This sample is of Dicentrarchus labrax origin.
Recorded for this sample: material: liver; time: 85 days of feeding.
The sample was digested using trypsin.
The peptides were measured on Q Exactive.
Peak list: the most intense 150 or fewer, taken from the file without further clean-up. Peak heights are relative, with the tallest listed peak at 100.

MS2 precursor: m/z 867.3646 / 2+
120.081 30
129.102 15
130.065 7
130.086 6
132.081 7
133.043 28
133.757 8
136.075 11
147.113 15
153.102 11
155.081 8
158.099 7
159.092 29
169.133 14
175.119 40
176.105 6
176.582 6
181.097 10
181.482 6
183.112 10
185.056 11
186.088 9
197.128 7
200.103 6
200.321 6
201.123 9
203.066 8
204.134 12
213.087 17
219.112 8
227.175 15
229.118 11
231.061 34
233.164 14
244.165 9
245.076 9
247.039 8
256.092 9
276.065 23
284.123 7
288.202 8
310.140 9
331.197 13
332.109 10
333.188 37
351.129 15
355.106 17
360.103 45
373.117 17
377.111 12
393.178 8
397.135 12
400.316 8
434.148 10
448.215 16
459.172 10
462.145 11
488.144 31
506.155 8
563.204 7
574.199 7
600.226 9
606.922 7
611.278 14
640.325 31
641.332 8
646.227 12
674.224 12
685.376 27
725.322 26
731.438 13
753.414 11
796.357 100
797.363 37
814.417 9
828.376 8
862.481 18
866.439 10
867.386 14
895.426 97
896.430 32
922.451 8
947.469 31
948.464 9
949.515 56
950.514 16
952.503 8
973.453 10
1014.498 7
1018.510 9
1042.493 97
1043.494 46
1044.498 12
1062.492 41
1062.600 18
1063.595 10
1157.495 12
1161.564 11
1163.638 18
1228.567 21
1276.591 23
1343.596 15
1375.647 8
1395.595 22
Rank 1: ETC[+57.0215]DWFVANYDSAR (almost certain)
Molecular formula: C75H104N20O26S | Calculated monoisotopic mass: 1732.7151 Da | Precursor error: -0.3 ppm | Matched intensity: 44% | Bonds covered: 10 of 13 | Protein: GDP-L-fucose synthase (LOC127349900, A0A8C4NMH9) | Position in protein: 313-326 | Taxon: Dicentrarchus labrax | Neutral mass: 1732.715 Da | Residues the ladder does not order: E1-C3, S12-A13
Identified fragments: immonium F 120.081, immonium C(cam) 133.043, immonium Y 136.075, immonium W 159.092, y1+ 175.119, b2-H2O+ 213.087, y3+ 333.188, b3-H2O+ 373.117, int(TC[+57.0215]D) 377.111, y4+ 448.215, int(C[+57.0215]DW) 462.145, b4-H2O+ 488.144, b4+ 506.155, y5+ 611.278, b5-H2O+ 674.224, y6+ 725.322, y7+ 796.357, y7+ isotope 797.363, y8+ 895.426, y8+ isotope 896.430, y9+ 1042.493, y9+ isotope 1043.494, y9+ 2nd isotope 1044.498, y10+ 1228.567, y11+ 1343.596